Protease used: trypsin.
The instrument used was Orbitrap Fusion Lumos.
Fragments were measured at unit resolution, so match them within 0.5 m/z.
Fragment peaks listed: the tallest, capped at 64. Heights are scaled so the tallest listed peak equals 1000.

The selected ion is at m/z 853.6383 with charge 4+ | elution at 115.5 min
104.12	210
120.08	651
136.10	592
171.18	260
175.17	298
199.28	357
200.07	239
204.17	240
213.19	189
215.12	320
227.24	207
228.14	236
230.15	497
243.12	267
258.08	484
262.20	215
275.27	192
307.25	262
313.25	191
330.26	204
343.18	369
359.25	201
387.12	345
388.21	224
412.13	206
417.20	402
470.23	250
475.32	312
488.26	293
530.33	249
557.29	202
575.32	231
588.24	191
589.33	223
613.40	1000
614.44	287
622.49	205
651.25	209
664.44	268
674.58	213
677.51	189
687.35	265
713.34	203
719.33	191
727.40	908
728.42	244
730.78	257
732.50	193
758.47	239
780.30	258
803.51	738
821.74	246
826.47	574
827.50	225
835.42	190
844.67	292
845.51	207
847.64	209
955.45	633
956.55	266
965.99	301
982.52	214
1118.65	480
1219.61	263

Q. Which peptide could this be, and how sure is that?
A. NDLSYAGNFLNMMFSTPC(cam)ETYEVNPVLER
Assignment confidence: 99%
Runners-up: n/a

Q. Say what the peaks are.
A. 104.12 is Imm-M; 120.08 is Imm-F; 136.10 is Imm-Y; 175.17 is y1; 230.15 is b2; 307.25 is y5++; 343.18 is b3; 412.13 is b4-H2O; 417.20 is y3; 575.32 is b5-H2O; 613.40 is y5; 614.44 is y5 iso1; 664.44 is b6; 727.40 is y6; 728.42 is y6 iso1; 803.51 is y13++; 826.47 is y7; 827.50 is y7 iso1; 835.42 is b8; 955.45 is y8; 956.55 is y8 iso1; 982.52 is b9; 1118.65 is y9; 1219.61 is y10

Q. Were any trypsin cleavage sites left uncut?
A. No missed cleavages.

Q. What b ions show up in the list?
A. b2, b3, b6, b8 and b9.

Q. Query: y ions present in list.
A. y1, y3, y5, y6, y7, y8, y9, y10 and y13.